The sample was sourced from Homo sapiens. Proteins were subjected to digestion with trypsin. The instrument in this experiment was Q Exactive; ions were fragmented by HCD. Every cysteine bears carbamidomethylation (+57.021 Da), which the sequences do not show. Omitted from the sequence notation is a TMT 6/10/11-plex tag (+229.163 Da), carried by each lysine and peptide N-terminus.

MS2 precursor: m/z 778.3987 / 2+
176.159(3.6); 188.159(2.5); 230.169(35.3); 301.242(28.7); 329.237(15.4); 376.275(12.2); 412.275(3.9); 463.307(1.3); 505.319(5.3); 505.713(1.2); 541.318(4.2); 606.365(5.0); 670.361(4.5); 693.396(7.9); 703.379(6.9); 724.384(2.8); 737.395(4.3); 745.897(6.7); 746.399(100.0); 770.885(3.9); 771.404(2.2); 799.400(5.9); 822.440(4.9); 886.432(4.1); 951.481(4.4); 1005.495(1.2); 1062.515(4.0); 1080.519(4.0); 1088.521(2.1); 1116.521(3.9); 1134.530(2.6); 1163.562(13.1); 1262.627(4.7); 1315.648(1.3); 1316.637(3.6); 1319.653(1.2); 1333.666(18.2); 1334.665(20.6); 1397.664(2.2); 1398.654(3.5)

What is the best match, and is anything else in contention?
VM[+15.9949]EEESTEK (99%)

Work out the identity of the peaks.
746.399 (p-CH4SO++), 230.169 (whole tag), 301.242 (a1), 329.237 (b1), 1163.562 (y8-CH4SO), 376.275 (y1), 693.396 (y4), 799.400 (b5-CH4SO), 505.319 (y2), 606.365 (y3), 822.440 (y5), 670.361 (b4-CH4SO), 951.481 (y6), 541.318 (b3-CH4SO), 886.432 (b6-CH4SO), 1080.519 (y7), 1062.515 (y7-H2O), 1116.521 (b8-CH4SO), 412.275 (b2-CH4SO)